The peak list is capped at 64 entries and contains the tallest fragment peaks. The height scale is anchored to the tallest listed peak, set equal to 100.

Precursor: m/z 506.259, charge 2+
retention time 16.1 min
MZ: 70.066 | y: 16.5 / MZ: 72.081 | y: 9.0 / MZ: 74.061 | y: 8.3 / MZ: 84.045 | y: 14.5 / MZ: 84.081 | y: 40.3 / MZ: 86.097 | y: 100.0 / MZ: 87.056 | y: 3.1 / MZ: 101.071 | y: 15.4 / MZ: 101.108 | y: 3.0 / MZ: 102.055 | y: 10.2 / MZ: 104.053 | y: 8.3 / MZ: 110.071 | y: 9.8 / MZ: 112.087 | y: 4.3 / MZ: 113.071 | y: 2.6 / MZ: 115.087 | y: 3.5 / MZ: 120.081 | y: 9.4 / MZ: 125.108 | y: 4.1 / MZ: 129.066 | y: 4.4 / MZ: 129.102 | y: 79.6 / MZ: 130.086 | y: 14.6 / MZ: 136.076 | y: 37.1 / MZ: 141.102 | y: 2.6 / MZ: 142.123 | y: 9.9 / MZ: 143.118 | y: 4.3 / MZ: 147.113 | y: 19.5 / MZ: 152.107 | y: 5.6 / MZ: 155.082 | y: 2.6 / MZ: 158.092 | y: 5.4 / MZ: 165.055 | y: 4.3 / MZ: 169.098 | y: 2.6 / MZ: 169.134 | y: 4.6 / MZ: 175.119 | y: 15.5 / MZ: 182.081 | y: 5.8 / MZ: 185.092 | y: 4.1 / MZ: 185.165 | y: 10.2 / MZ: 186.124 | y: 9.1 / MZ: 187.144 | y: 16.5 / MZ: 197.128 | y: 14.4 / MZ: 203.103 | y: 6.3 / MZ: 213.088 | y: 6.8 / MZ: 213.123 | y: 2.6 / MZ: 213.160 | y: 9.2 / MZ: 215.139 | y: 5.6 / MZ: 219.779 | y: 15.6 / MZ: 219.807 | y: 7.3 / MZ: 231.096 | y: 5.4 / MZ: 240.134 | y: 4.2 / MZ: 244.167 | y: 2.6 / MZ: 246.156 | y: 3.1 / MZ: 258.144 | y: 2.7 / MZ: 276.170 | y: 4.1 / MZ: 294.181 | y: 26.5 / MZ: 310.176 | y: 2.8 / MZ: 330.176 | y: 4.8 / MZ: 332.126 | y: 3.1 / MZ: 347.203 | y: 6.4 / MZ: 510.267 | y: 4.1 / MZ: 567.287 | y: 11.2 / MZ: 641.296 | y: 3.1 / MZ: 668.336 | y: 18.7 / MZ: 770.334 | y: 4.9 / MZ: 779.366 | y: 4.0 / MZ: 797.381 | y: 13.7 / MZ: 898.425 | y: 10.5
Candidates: {"LTETGYTAR": 0.99}
Molecular formula: C43H70N12O16; Matched intensity: 43%; Backbone bonds with an ion: 8 of 8; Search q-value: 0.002; Protein match: Pyruvate kinase (PF3D7_0626800, C6KTA4); Residues: 416-424
Ions assigned:
74.061 → imm. T
84.045 → imm. E-18
86.097 → imm. L/I
102.055 → imm. E
112.087 → imm. R-17
136.076 → imm. Y
158.092 → y(1)-17
175.119 → y(1)
187.144 → a(2)
197.128 → b(2)-18
215.139 → b(2)
246.156 → y(2)
330.176 → y(3)-17
347.203 → y(3)
510.267 → y(4)
567.287 → y(5)
668.336 → y(6)
779.366 → y(7)-18
797.381 → y(7)
898.425 → y(8)

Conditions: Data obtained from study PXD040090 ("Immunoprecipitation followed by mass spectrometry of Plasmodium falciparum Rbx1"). The sample was prepared from Plasmodium falciparum 3D7. Parasite lysates (NP-40) immunoprecipitated with Myc-Trap beads; eluates stacked on SDS-PAGE, in-gel trypsin digestion; LC-MS/MS on Q Exactive HF with HCD fragmentation. The enzyme used for digestion was trypsin. Mass spectrometer Q Exactive HF, fragmentation HCD.